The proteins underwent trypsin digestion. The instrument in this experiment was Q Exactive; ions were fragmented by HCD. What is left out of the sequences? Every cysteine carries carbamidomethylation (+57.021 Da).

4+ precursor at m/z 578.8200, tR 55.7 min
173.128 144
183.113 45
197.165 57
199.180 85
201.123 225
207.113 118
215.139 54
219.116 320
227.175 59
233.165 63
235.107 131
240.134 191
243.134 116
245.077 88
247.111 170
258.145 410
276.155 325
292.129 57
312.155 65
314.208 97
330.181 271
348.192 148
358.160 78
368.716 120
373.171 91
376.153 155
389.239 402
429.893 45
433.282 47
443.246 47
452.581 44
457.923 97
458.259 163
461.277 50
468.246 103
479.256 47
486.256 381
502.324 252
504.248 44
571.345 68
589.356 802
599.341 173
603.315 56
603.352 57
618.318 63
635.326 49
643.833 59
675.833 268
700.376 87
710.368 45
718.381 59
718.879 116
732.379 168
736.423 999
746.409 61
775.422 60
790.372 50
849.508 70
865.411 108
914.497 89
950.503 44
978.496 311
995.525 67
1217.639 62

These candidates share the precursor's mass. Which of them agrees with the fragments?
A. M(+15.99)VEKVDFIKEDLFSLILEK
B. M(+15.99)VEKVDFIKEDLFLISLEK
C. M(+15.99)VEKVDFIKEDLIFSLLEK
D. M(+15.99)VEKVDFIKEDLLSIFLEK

Chosen: C (M(+15.99)VEKVDFIKEDLIFSLLEK). Series b and y, matched ions: 13 for A, 13 for B, 16 for C and 14 for D.

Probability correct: 99%
Assigned peaks: 173.128 = internal SL-28; 183.113 = b2-64; 199.180 = internal LI-28; 201.123 = internal SL; 207.113 = internal FS-28; 215.139 = internal LE-28; 219.116 = a2; 227.175 = internal LI; 235.107 = internal FS; 243.134 = internal LE; 245.077 = internal ED; 247.111 = b2; 258.145 = y2-18; 276.155 = y2; 312.155 = b3-64; 314.208 = internal SLL; 330.181 = internal IFS-18; 348.192 = internal IFS; 358.160 = internal EDL; 368.716 = y6^2; 373.171 = internal KED; 376.153 = b3; 389.239 = y3; 443.246 = internal SLLE; 461.277 = internal LIFS; 486.256 = internal IKED; 502.324 = y4; 504.248 = b4; 571.345 = y5-18; 589.356 = y5; 603.315 = b5; 618.318 = b10^2; 675.833 = b11^2; 732.379 = b12^2; 736.423 = y6; 849.508 = y7; 865.411 = b7; 914.497 = b8-64; 950.503 = a8; 978.496 = b8